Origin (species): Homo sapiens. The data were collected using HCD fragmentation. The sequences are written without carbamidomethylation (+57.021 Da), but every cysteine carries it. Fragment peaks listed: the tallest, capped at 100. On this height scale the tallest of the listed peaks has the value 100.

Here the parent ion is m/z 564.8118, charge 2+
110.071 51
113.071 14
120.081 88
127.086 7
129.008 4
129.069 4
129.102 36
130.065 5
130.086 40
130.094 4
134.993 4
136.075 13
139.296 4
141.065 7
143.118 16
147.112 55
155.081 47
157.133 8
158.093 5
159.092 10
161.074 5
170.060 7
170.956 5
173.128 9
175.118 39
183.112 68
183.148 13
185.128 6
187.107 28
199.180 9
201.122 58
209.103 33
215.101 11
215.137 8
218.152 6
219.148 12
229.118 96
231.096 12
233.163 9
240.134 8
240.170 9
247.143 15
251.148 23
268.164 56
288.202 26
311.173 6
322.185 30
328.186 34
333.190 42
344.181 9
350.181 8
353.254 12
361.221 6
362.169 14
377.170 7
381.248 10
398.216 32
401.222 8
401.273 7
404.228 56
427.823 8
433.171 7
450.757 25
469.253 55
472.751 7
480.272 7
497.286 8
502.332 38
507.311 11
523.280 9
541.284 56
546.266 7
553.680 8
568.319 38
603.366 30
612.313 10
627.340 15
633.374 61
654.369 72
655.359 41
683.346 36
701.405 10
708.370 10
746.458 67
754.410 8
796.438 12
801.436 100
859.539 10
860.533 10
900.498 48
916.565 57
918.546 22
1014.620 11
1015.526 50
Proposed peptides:
- IDVFLHAWK (confidence 0.99)
PTMs: none
Chemical formula: C56H81N13O12
Monoisotopic mass: 1127.6128 Da
Error: -3.3 ppm
Matched intensity: 54%
Cleavages seen: 8 of 8
Taxon: Homo sapiens
Precursor neutral mass: 1127.609 Da
Peak annotations:
801.436 → y6
229.118 → b2
120.081 → imm F
654.369 → y5
201.122 → a2
404.228 → y3
541.284 → y4
147.112 → y1
469.253 → internal FLHA
110.071 → imm H
1015.526 → y8
900.498 → y7
333.190 → y2
130.086 → y1-NH3
129.102 → y1-H2O
328.186 → b3
209.103 → internal HA
398.216 → internal FLH
322.185 → internal LHA
187.107 → internal DV-CO
450.757 → y7²⁺
251.148 → internal LH
247.143 → internal VF
362.169 → internal DVF
796.438 → b7
219.148 → internal VF-CO
215.101 → internal DV
159.092 → imm W
401.222 → y6²⁺
497.286 → internal VFLH